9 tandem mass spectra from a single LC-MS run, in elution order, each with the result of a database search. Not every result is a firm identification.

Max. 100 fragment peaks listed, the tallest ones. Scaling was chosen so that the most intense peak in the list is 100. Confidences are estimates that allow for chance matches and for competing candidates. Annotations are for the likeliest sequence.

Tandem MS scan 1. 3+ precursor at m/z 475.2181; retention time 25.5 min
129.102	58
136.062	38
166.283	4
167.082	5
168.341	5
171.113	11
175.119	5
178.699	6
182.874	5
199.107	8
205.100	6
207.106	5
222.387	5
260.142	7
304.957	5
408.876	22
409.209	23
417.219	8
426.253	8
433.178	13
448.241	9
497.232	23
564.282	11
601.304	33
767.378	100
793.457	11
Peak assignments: 175.119 [y1 +R]; 417.219 [y3 +QN]; 601.304 [y5 +PS]; 433.178 [y7^2 +PS(+79.97)]; 497.232 [y8^2 +K]; 199.107 [b2 +TP]; 767.378 [y7-H3PO4]; 448.241 [y8-H3PO4^2]; 564.282 [y10-H3PO4^2]; 171.113 [a2]; 260.142 [internal MK]
Rank 1: TPTMKPS(+79.97)PSQNR
Probability correct: 99%
Residues the ladder does not order: T1-P2, T3-M4, P6-S7, P8-S9, Q10-N11

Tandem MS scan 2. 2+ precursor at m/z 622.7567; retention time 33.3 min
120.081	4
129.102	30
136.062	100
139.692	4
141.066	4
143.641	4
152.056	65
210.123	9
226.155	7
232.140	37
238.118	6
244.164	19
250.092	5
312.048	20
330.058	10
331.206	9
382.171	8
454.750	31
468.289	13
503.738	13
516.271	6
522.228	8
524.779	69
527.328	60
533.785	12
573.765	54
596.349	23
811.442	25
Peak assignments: 232.140 [y2 +GR]; 331.206 [y3 +V]; 527.328 [y5 +PV]; 503.738 [y9^2]; 596.349 [y6-H3PO4]; 811.442 [y8-H3PO4]; 454.750 [y9-H3PO4^2]; 141.066 [b2-H3PO4]; 238.118 [b3-H3PO4]; 573.765 [prec-H3PO4^2]
Rank 1: GT(+79.97)PSQS(+79.97)PVVGR
Probability correct: 98%
Residues the ladder does not order: G1-T2, P3-S6, P7-V8, G10-R11

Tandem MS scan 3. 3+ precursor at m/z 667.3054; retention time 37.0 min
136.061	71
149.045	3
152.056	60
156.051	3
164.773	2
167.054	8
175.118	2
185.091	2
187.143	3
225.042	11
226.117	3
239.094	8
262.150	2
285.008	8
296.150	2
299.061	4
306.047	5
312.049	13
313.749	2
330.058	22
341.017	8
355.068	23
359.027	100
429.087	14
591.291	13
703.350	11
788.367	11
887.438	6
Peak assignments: 175.118 [y1 +R]; 262.150 [y2 +S]; 591.291 [y5 +PMT]; 296.150 [y5^2]; 703.350 [b7]; 887.438 [b9 +PS]; 788.367 [y7-H3PO4]
Rank 1: GPHSPQVPSQVQS(+79.97)PMTSR
Probability correct: 90%
Residues the ladder does not order: G1-V7, P8-S9, Q10-S13, P14-T16

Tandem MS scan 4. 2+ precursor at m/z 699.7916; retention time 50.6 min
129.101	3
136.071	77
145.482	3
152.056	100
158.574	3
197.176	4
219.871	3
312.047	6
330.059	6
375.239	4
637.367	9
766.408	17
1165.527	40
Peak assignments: 375.239 [y3 +ISR]; 637.367 [y5 +YV]; 766.408 [y6 +E]
Rank 1: YS(+79.97)GNMEYVISR
Probability correct: 80%
Next best: Y(+79.97)SGNMEYVISR, 5%
Too few site-determining ions to place the modification firmly.

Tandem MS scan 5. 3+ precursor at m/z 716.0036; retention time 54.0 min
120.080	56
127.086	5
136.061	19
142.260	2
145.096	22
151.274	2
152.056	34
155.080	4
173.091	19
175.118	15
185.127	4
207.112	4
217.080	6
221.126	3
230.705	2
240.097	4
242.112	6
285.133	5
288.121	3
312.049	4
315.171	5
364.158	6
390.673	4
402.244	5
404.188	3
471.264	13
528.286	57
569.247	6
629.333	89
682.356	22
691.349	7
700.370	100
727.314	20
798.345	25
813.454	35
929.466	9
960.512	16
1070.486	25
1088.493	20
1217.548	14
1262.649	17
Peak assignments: 175.118 [y1 +R]; 402.244 [y3 +NL]; 569.247 [y4 +S(+79.97)]; 727.314 [y6 +TG]; 364.158 [y6^2]; 798.345 [y7 +A]; 173.091 [b2 +AT]; 1088.493 [b10]; 471.264 [y4-H3PO4]; 528.286 [y5-H3PO4]; 629.333 [y6-H3PO4]; 315.171 [y6-H3PO4^2]; 700.370 [y7-H3PO4]; 390.673 [y7-H2O^2]; 813.454 [y8-H3PO4]; 960.512 [y9-H3PO4]; 1262.649 [y12-H3PO4]; 155.080 [b2-H2O]; 242.112 [b3-H2O]; 1070.486 [b10-H2O]; 1217.548 [b11-H2O]; 145.096 [a2]; 185.127 [internal LA]; 217.080 [internal SE]; 285.133 [internal FH]; 120.080 [imm F]
Rank 1: ATSEIFHSQSFLATGS(+79.97)NLR
Probability correct: 99%
Residues the ladder does not order: A1-T2, S3-S10, F11-L12, T14-G15, N17-L18

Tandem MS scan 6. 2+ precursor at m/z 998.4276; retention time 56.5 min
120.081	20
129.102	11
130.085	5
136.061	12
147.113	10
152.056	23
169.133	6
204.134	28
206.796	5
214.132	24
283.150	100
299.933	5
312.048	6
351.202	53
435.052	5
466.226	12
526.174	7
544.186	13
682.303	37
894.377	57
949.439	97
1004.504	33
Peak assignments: 147.113 [y1 +K]; 204.134 [y2 +G]; 351.202 [y3 +F]; 466.226 [y4 +D]; 682.303 [y6 +TD]; 894.377 [y8 +PD]; 214.132 [b2 +RG]; 129.102 [y1-H2O]; 130.085 [y1-NH3]; 283.150 [b3-H3PO4]; 1004.504 [b10-H3PO4]; 949.439 [prec-H3PO4^2]; 544.186 [internal PDTDD]; 120.081 [imm F]
Rank 1: RGS(+79.97)PSAAFTFPDTDDFGK
Probability correct: 85%
Residues the ladder does not order: R1-G2, S3-F10, P11-D12, T13-D14

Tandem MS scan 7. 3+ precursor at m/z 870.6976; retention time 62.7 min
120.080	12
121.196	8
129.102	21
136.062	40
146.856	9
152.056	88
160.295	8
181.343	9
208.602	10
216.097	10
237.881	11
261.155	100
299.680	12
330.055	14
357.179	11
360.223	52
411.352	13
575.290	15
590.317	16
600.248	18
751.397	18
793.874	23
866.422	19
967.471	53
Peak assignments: 261.155 [y3 +GGK]; 360.223 [y4 +V]; 751.397 [y7 +YDI]; 866.422 [y8 +D]; 967.471 [y9 +T]; 129.102 [y1-H2O]; 575.290 [y11-H3PO4^2]; 600.248 [b5-H2O]; 216.097 [internal TN]
Rank 1: EC(+57.02)TNILEGDESDS(+79.97)LTDYDIVGGK
Probability correct: 40%
Next best: EC(+57.02)T(+79.97)NILEGDESDSLTDYDIVGGK, 30%; EC(+57.02)TNILEGDES(+79.97)DSLTDYDIVGGK, 20%
Too few site-determining ions to place the modification firmly.

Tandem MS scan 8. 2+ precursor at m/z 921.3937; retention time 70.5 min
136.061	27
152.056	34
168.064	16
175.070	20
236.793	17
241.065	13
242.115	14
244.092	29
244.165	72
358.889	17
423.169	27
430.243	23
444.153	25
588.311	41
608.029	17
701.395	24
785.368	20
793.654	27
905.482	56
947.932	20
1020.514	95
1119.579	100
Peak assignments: 244.165 [y2 +PK]; 430.243 [y3 +W]; 588.311 [y5 +GT]; 701.395 [y6 +I]; 905.482 [y8 +GF]; 1020.514 [y9 +D]; 1119.579 [y10 +V]; 175.070 [b2 +SS]; 785.368 [y14-H3PO4^2]; 244.092 [b3-H3PO4]
Rank 1: SSS(+79.97)MSYVDGFIGTWPK
Probability correct: 65%
Next best: SSSMS(+79.97)YVDGFIGTWPK, 25%
Too few site-determining ions to place the modification firmly.

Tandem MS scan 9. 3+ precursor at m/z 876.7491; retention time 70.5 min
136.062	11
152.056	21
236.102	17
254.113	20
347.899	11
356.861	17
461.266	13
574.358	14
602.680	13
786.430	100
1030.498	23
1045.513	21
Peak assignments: 461.266 [y5]; 574.358 [y6 +L]; 786.430 [y8 +PD]; 1030.498 [y10 +ED]; 1045.513 [b10-H3PO4]
Rank 1: YDLES(+79.97)ASAILPSSAIEDPDLGSLGK
Probability correct: 25%
Next best: YDLESAS(+79.97)AILPSSAIEDPDLGSLGK, 20%; YDLESASAILPSS(+79.97)AIEDPDLGSLGK, 5%; YDLESASAILPS(+79.97)SAIEDPDLGSLGK, 5%
Too few site-determining ions to place the modification firmly.

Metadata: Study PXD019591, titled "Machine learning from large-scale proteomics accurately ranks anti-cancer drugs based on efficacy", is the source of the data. The biological source of the sample is Homo sapiens. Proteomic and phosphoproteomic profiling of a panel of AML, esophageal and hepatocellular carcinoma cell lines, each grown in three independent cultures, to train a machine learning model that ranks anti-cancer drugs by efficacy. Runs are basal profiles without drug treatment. Sample conditions: material: cancer cell line. Protease: trypsin. The measurements were made on Q Exactive Plus.